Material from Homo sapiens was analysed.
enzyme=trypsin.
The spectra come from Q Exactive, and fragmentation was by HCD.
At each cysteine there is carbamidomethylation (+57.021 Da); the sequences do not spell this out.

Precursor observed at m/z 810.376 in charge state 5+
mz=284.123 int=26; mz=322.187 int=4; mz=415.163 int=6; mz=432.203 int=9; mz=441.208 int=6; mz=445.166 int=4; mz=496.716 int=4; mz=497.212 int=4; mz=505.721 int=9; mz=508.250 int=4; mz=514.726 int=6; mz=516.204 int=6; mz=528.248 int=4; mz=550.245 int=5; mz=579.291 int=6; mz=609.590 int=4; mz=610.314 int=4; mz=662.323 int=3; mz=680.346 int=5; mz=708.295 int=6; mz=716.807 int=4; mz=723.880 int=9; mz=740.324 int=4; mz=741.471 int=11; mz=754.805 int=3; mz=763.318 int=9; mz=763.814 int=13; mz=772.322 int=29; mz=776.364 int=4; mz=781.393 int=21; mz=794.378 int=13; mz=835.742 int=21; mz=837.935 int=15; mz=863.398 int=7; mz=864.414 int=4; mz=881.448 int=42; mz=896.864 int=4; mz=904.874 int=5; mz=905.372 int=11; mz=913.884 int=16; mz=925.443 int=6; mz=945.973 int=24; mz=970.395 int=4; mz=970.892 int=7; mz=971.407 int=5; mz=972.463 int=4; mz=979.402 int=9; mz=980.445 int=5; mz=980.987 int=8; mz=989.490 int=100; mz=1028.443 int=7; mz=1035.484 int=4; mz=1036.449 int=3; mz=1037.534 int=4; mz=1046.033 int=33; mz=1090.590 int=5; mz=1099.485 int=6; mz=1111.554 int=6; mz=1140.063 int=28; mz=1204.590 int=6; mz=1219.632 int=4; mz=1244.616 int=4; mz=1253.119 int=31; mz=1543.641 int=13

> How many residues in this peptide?
A total of 37 residues.

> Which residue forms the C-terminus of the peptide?
Lysine [K].

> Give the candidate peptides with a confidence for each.
1) ALHGEATNSM(+15.99)ASDNQPEGMISESLDNLESMMPNKVRK	0.99

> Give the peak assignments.
741.471 is y6, 1090.590 is y9, 1219.632 is y10, 610.314 is y10 2+, 723.880 is y12 2+, 781.393 is y13 2+, 837.935 is y14 2+, 881.448 is y15 2+, 945.973 is y16 2+, 989.490 is y17 2+, 1046.033 is y18 2+, 1111.554 is y19 2+, 1140.063 is y20 2+, 1204.590 is y21 2+, 1253.119 is y22 2+, 835.742 is y22 3+, 322.187 is b3, 508.250 is b5, 579.291 is b6, 794.378 is b8, 441.208 is b9 2+, 1028.443 is b10, 514.726 is b10 2+, 1099.485 is b11, 550.245 is b11 2+, 708.295 is b14 2+, 1543.641 is b15, 772.322 is b15 2+, 913.884 is b18 2+, 979.402 is b19 2+, 662.323 is b7-H2O, 776.364 is b8-H2O, 863.398 is b9-H2O, 432.203 is b9-H2O 2+, 505.721 is b10-H2O 2+, 1035.484 is b11-CH4SO, 763.318 is b15-H2O 2+, 763.814 is b15-NH3 2+, 904.874 is b18-H2O 2+, 905.372 is b18-NH3 2+, 970.395 is b19-H2O 2+, 970.892 is b19-NH3 2+, 284.123 is int(PEG), 415.163 is int(PEGM), 445.166 is int(SDNQ), 528.248 is int(PEGMI)

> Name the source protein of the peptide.
Double-stranded RNA-specific adenosine deaminase (ADAR, P55265), residues 679 to 715.

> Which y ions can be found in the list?
y6, y9, y10, y12, y13, y14, y15, y16, y17, y18, y19, y20, y21 and y22.

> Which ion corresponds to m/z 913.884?
mz=913.884; ion=b18 2+; description=the first 18 residues (ALHGEATNSMASDNQPEG), charge 2+

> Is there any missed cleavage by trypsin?
Count: 2. Location: after K34 and R36.